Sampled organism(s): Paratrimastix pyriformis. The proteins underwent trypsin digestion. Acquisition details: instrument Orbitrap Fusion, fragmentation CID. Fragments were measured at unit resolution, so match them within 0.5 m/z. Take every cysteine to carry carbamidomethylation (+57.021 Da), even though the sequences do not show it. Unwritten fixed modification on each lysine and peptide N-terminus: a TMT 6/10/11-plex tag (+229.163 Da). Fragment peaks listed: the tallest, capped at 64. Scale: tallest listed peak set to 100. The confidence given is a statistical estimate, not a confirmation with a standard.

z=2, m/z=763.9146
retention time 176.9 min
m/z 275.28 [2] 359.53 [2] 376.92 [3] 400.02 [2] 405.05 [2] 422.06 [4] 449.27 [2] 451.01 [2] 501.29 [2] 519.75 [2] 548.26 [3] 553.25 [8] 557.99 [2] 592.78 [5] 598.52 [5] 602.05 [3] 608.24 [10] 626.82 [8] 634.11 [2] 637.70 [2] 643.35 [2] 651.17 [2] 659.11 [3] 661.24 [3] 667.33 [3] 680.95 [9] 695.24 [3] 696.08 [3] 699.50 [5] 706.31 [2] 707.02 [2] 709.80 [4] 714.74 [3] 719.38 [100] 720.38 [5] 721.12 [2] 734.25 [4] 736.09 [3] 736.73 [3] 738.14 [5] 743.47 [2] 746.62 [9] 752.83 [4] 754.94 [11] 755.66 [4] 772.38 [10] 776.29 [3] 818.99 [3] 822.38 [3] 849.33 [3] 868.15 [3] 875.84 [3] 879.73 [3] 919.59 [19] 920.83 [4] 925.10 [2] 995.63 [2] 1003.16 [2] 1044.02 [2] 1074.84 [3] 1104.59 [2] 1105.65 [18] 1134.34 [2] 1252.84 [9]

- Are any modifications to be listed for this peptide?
  No modification to report.

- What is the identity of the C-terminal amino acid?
  Alanine [A].

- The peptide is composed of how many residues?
  12 amino acid residues.

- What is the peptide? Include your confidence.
  GLTTGLFWFNAA (very strong)

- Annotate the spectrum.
  y4-NH3 405.05
y4 422.06
b3 501.29
y5 608.24
parent-H2O^2 754.94
b6 772.38
b7 919.59
b8 1105.65
b9 1252.84

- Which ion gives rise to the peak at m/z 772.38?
  The ion observed at m/z 772.38 is b6. It represents the first 6 residues (GLTTGL), charge 1+.

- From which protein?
  Neutral alpha-glucosidase AB (PAPYR_5226, A0ABQ8UL30), residues 241 to 252.

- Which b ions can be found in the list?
  b3, b6, b7, b8 and b9.